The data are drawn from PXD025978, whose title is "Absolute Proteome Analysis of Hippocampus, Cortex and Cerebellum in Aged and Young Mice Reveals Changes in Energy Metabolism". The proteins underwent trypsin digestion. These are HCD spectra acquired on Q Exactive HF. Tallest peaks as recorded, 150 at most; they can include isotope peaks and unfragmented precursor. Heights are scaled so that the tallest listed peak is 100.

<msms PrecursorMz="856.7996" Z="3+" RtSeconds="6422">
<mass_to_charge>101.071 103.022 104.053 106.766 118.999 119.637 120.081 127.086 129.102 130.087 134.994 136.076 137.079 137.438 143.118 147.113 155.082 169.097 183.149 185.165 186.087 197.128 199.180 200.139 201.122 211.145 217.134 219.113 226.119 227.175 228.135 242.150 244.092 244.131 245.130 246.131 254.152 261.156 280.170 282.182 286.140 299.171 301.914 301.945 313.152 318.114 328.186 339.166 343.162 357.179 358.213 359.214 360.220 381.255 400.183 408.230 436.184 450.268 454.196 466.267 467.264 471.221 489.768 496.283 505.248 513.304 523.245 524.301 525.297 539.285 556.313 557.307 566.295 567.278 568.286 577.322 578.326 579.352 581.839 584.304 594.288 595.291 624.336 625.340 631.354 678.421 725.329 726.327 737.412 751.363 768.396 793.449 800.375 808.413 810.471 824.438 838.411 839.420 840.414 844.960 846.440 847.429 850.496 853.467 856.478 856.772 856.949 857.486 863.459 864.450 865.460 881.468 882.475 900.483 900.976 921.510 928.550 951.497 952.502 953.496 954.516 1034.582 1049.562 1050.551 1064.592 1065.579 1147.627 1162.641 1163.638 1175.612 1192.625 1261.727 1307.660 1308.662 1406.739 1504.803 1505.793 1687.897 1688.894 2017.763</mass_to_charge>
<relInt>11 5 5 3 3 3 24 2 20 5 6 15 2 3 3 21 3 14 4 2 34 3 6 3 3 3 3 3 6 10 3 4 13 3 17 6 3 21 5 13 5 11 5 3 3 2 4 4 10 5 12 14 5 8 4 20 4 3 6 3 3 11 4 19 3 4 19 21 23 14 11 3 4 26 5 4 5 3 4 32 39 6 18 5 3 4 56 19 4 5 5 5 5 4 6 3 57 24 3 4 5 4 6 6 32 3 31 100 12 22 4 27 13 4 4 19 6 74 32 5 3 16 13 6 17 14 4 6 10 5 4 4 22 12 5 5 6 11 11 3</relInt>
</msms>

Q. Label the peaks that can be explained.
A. y1 147.113, y2 261.156, y3 408.230, y4 523.245, y5 594.288, y6 725.329, y7 838.411, y8 951.497, y9 1064.592, y10 1192.625, y11 1307.660, y12 1406.739, y15 1687.897, b2 186.087, b3 299.171, b5 471.221, b6 584.304, b8 768.396, b9 881.468, b11 1049.562, b12 1162.641, b13 1261.727, b15 1504.803, y1-H2O 129.102, y1-NH3 130.087, y2-NH3 244.131, y4-H2O 505.248, y10-NH3 1175.612, b4-NH3 339.166, b5-NH3 454.196, b6-H2O 566.295, b6-NH3 567.278, b8-NH3 751.363, b9-H2O 863.459, b9-NH3 864.450, a6 556.313, int(PA) 169.097, int(LP-CO) 183.149, int(IL-CO) 199.180, int(NL-CO) 200.139, int(SL) 201.122, int(LP) 211.145, int(IL) 227.175, int(NL) 228.135, int(QI) 242.150, int(DQ) 244.092, int(LM) 245.130, int(LPA) 282.182, int(LGD) 286.140, int(MAD) 318.114, int(LVD) 328.186, int(VDQ) 343.162, int(DQI) 357.179, int(LLM) 358.213, int(NLGD) 400.183, int(PSLPA) 466.267, int(PSLPAL) 579.352, int(PALVDQ) 624.336, imm. Q 101.071, imm. M 104.053, imm. F 120.081, int(LM) isotope 246.131, b6-NH3 isotope 568.286, y5 isotope 595.291, int(PALVDQ) isotope 625.340, y6 isotope 726.327, y7 isotope 839.420, b9-NH3 isotope 865.460, b9 isotope 882.475, y8 isotope 952.502, y11 isotope 1308.662, y15 isotope 1688.894

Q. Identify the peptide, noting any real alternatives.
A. ANLGDLPSLPALVDQILLMADFNK (secure, 99%)

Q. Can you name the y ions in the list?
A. y1, y2, y3, y4, y5, y6, y7, y8, y9, y10, y11, y12 and y15.

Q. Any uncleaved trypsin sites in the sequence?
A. Missed cleavages: none.

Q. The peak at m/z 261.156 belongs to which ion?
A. mz=261.156; ion=y2; description=the last 2 residues (NK), charge 1+